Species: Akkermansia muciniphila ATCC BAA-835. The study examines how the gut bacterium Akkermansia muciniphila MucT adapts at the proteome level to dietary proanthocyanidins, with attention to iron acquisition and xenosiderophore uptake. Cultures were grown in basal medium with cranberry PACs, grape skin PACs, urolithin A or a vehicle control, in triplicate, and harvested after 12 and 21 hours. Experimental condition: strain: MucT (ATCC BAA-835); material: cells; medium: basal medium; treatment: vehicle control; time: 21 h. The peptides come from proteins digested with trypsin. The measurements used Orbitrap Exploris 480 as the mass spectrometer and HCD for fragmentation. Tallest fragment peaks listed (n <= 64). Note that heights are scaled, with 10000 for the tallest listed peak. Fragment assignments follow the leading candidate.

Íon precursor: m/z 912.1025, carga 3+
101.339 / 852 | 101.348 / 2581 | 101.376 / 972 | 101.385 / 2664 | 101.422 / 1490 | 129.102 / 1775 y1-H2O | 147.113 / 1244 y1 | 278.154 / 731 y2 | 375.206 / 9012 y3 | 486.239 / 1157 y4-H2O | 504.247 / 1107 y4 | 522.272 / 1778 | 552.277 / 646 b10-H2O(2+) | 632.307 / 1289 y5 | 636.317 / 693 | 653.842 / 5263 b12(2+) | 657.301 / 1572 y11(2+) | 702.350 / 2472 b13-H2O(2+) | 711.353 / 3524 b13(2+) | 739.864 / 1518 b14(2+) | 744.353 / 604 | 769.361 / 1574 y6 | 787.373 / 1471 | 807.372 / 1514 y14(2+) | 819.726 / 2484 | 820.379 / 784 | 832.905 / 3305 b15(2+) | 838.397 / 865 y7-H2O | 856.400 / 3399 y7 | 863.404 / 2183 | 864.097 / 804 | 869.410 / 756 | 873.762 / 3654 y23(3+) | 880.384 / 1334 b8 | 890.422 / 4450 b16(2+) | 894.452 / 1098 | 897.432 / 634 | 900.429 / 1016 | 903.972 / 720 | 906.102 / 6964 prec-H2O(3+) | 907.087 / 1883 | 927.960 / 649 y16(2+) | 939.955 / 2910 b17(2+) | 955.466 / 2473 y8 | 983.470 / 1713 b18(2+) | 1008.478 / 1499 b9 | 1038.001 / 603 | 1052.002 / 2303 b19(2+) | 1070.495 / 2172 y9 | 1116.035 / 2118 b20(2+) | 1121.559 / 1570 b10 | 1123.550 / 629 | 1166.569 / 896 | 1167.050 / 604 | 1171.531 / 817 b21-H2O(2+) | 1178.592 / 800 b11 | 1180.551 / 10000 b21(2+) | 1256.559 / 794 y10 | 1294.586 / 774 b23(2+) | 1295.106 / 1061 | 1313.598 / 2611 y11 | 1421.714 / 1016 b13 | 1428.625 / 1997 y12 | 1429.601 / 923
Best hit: DASGYRTEKLGKDGWDVSHQEPMK
Confidence in the match: 0.99
PTMs: none
Formula: C117H180N34O40S
Calculated mass: 2733.2817 Da
Backbone bonds with an ion: 17 of 23
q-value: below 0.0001
Protein's organism: Akkermansia muciniphila
Neutral mass: 2733.286 Da
Residues the ladder does not order: A2-E8